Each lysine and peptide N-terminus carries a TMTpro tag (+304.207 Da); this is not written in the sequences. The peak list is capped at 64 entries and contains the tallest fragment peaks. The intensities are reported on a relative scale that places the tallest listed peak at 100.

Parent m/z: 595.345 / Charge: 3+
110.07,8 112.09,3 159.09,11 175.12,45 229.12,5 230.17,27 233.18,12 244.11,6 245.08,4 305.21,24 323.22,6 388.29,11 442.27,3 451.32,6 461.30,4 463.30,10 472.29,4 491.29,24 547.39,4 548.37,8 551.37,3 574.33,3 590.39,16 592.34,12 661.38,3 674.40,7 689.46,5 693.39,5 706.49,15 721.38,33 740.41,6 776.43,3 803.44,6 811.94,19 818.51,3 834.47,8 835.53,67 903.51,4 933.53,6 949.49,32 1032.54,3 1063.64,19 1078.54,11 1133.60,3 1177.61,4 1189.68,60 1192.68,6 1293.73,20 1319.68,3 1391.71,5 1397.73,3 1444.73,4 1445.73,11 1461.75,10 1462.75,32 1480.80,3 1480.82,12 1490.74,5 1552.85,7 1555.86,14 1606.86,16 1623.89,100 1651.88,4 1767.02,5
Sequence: WTELDEVKR
Match confidence: confident
Calculated monoisotopic mass: 1783.0125 Da; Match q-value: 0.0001; Protein: Collagen alpha-1(XVII) chain (Col17a1, Q07563); Protein positions: 156-164; Observed mass: 1783.013 Da
Fragment assignments: 112.09 Imm-R-NH3; 159.09 Imm-W; 175.12 y1; 229.12 internal LD; 245.08 internal DE; 305.21 intact tag; 463.30 a1; 491.29 b1; 574.33 b2-H2O; 590.39 y2-NH3; 592.34 b2; 689.46 y3-NH3; 693.39 a3; 706.49 y3; 721.38 b3; 818.51 y4-NH3; 834.47 b4; 835.53 y4; 933.53 y5-NH3; 949.49 b5; 1063.64 y6; 1078.54 b6; 1177.61 b7; 1192.68 y7; 1293.73 y8

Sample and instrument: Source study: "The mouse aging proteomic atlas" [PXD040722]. Sample source (organism): Mus musculus. The sample: strain: C57BL/6J; genotype: wild type; mixed in run: ages 6, 15, 24 and 30 months. Proteolysis was carried out with trypsin. Acquired on Orbitrap Fusion Lumos.